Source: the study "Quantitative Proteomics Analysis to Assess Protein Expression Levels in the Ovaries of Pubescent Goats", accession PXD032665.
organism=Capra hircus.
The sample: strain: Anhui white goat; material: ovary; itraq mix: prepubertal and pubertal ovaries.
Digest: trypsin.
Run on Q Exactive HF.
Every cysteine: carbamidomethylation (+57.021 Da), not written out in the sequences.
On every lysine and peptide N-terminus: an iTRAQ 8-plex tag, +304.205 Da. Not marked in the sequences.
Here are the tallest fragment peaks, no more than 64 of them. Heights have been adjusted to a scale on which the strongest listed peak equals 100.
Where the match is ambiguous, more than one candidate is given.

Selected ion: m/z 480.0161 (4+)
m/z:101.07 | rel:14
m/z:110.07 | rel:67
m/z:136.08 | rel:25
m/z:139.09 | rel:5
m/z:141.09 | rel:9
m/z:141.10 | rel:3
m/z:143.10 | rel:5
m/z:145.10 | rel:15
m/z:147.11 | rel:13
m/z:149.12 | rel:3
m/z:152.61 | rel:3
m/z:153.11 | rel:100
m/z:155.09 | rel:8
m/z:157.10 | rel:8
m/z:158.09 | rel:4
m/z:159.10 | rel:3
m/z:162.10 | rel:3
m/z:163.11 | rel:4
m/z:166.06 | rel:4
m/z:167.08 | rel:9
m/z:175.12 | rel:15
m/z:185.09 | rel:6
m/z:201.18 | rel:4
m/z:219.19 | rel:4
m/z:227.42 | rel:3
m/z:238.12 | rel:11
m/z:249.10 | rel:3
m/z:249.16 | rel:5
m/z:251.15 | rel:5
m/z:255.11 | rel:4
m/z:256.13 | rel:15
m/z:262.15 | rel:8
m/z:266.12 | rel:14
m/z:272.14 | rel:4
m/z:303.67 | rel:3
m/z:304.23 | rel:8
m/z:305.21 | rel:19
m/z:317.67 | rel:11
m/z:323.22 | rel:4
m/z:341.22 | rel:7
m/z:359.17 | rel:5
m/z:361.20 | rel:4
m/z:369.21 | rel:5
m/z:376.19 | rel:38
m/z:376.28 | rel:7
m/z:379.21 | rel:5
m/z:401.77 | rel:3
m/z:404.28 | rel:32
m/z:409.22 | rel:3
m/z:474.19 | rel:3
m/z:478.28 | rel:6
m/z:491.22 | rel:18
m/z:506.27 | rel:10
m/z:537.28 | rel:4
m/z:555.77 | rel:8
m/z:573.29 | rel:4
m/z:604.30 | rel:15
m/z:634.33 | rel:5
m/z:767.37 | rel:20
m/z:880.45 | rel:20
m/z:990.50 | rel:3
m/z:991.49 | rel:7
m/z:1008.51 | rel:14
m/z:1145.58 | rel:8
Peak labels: y1 +R at 175.12; y3 +SN at 376.19; y4 +D at 491.22; y5 +L at 604.30; y6 +Y at 767.37; y7 +L at 880.45; y8 +Q at 1008.51; y9 +H at 1145.58; y9^2 at 573.29; b1 +V at 404.28; y1-NH3 at 158.09; y2-NH3 at 272.14; y3-NH3 at 359.17; y4-NH3 at 474.19; y8-H2O at 990.50; y8-NH3 at 991.49; a1 at 376.28; int. PS-CO at 157.10; int. PS-H2O at 167.08; int. PS at 185.09; int. PSA-H2O at 238.12; int. IH at 251.15; int. PSA at 256.13; int. HQ at 266.12; int. PSAI at 369.21; int. IHQ at 379.21; int. SAIH at 409.22; int. PSAIH at 506.27; int. PSAIHQ at 634.33; Q immonium at 101.07; H immonium at 110.07; Y immonium at 136.08
Peptide call: VPSAIHQLYLDSNR [almost certain]
Molecular formula: C78[13C]7H137N24[15N]O25; Calculated monoisotopic mass: 1916.0423 Da; Matched intensity: 60%; Bonds covered: 9 of 13; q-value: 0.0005; Protein match: Proline and arginine rich end leucine rich repeat protein (PRELP, A0A8C2R371); Position in protein: 281-294; Protein's organism: Capra hircus; Neutral mass: 1916.035 Da